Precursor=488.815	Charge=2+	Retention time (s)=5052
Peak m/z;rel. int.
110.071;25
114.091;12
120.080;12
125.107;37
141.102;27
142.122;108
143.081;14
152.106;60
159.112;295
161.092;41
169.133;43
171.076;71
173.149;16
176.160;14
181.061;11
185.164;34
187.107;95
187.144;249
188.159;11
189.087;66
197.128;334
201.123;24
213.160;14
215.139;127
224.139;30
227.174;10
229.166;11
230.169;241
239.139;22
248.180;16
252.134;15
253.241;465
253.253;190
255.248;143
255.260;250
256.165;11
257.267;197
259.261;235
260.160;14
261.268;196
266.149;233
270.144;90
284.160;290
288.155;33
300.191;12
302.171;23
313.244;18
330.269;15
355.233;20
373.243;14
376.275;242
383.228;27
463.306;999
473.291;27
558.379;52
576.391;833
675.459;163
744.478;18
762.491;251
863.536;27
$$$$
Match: LTSVLSK(tmt), probability 50%; LTSVISK(tmt), probability 50%
What each peak is, assuming the first:
376.275  y1+
463.306  y2+
576.391  y3+
675.459  y4+
762.491  y5+
863.536  y6+
215.139  b2+
302.171  b3+
558.379  y3-H2O+
744.478  y5-H2O+
197.128  b2-H2O+
284.160  b3-H2O+
383.228  b4-H2O+
187.144  a2+
159.112  int. SV-CO
161.092  int. TS-CO
171.076  int. TS-H2O
185.164  int. VL-CO
187.107  int. SV
189.087  int. TS
201.123  int. LS
213.160  int. VL
270.144  int. TSV-H2O
288.155  int. TSV
300.191  int. SVL
230.169  cleaved tag

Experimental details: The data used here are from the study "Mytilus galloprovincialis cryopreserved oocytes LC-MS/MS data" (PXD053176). Organism(s): Mytilus galloprovincialis. Sample conditions: material: oocytes; multiplexed conditions: seawater control, DMSO 1.5 M, ethylene glycol 1.5 M, each cryoprotectant with flash freezing or monitored slow freezing; fraction: 5. The protease here was trypsin. Tandem mass spectra were obtained on LTQ Orbitrap Elite.